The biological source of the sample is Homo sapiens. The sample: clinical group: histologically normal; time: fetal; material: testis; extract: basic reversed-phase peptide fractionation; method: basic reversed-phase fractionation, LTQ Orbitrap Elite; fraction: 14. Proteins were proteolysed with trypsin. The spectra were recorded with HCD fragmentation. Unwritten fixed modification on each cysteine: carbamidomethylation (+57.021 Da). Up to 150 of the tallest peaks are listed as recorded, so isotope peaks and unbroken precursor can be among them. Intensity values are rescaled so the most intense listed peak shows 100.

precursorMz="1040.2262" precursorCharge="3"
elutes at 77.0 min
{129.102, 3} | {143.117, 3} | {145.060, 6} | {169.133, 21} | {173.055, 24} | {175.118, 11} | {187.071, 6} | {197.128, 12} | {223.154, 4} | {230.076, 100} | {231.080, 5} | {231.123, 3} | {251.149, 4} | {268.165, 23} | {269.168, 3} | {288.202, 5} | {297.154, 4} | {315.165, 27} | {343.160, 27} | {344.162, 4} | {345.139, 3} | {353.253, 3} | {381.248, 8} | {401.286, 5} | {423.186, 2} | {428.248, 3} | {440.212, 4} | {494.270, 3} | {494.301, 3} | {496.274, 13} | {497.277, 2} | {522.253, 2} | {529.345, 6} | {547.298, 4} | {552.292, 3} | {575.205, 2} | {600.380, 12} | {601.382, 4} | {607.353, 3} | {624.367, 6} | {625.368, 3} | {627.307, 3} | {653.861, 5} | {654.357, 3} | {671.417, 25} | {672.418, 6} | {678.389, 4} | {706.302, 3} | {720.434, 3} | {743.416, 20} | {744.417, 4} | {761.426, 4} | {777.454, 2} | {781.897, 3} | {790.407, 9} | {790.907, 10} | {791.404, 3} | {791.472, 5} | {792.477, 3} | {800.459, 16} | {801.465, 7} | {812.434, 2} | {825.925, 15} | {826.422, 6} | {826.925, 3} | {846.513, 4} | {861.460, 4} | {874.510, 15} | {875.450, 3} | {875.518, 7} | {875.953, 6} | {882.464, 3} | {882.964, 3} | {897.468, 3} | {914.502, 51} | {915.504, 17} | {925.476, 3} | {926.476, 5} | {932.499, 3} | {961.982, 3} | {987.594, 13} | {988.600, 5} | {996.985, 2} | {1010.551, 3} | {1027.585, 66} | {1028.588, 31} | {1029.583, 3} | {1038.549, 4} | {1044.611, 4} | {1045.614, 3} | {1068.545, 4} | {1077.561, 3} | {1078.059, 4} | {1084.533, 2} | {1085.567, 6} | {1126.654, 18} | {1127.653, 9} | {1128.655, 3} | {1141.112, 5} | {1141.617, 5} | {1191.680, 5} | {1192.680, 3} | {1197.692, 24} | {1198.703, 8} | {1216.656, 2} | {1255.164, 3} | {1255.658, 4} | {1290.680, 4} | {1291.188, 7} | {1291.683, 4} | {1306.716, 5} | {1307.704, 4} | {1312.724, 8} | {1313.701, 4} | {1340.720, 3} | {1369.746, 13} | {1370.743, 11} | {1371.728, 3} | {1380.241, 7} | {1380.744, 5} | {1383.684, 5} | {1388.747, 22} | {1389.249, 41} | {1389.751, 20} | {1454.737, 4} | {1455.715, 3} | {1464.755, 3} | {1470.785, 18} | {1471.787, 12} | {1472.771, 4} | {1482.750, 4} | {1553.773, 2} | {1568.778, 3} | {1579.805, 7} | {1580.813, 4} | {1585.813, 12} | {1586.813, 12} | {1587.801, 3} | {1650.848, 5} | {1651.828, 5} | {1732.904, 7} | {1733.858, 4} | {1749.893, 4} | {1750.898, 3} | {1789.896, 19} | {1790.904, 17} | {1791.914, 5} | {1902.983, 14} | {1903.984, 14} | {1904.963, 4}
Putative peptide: (carb)-EGLPVALDKHILGFDTGDAVLNEAAQILR
Confidence: confident
PTMs: carbamylation on the N-terminus
Precursor mass error: +3.5 ppm
Matched intensity: 74%
Cleavages seen: 25 of 28
Protein's organism: Homo sapiens
Neutral mass: 3117.657 Da
Order not fixed by the main ion series: L7-D8, K9-H10, G13-F14
Peak annotations:
ion	m/z
b2	230.076
y9	1027.585
y8	914.502
y26^2 M+1	1389.249
y9 M+1	1028.588
b3	343.160
a3	315.165
y6	671.417
b1	173.055
y11	1197.692
internal GLP	268.165
y26^2	1388.747
internal PV-CO	169.133
y26^2 M+2	1389.751
y17	1789.896
y14	1470.785
y10	1126.654
y8 M+1	915.504
y17 M+1	1790.904
y7	800.459
y18 M+1	1903.984
y18	1902.983
internal PVALD	496.274
y13	1369.746
y15	1585.813
internal PV	197.128
y5	600.380
y15 M+1	1586.813
y14 M+1	1471.787
y1	175.118
y13 M+1	1370.743
y10 M+1	1127.653
y12	1312.724
internal LPVA	381.248
y11 M+1	1198.703
y24^2 M+1	1291.188
y26-NH3^2	1380.241
y7 M+1	801.465
internal PVALDK	624.367
y4	529.345
y6 M+1	672.418
b10-H2O	1085.567
internal DA	187.071
a1	145.060
y2	288.202
y3	401.286
y17 M+2	1791.914
y21^2 M+1	1141.617
b2 M+1	231.080
y26-NH3^2 M+1	1380.744
y21^2	1141.112
y5 M+1	601.382
b4	440.212
b28^2	1472.771
b3 M+1	344.162
y23^2 M+1	1255.658
y24^2 M+2	1291.683
internal HI	251.149
y24^2	1290.680
y20-NH3^2	1068.545
internal HI-CO	223.154
b10^2	552.292
y8-NH3	897.468
internal GLP M+1	269.168
y9-NH3	1010.551
y23^2	1255.164
internal LDKH	494.270
internal TGDA	345.139
y10 M+2	1128.655
y9 M+2	1029.583
internal ALDK	428.248
y15-NH3	1568.778
internal PVALDK M+1	625.368
b16^2	875.450
internal PVALD M+1	497.277
b11	1216.656